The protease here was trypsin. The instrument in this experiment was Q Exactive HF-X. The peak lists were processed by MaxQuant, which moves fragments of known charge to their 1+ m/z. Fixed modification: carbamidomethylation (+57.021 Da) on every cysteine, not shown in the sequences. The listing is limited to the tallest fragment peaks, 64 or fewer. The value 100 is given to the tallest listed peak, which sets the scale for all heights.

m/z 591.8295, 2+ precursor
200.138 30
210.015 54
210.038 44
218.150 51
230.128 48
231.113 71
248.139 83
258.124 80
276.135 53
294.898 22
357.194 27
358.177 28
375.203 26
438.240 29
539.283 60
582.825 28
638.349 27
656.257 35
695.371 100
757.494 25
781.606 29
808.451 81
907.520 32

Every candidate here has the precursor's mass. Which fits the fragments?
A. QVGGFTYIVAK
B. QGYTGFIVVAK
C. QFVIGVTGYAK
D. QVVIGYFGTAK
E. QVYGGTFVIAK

Best fit: C

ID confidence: 99%
Fragment annotation: y2-H2O at 200.14; y2 at 218.15; a2 at 248.14; b2-H2O at 258.12; b2 at 276.14; b3-H2O at 357.19; b3-NH3 at 358.18; b3 at 375.20; y4 at 438.24; y5 at 539.28; p-H2O++ at 582.83; y6 at 638.35; y7 at 695.37; y8 at 808.45; y9 at 907.52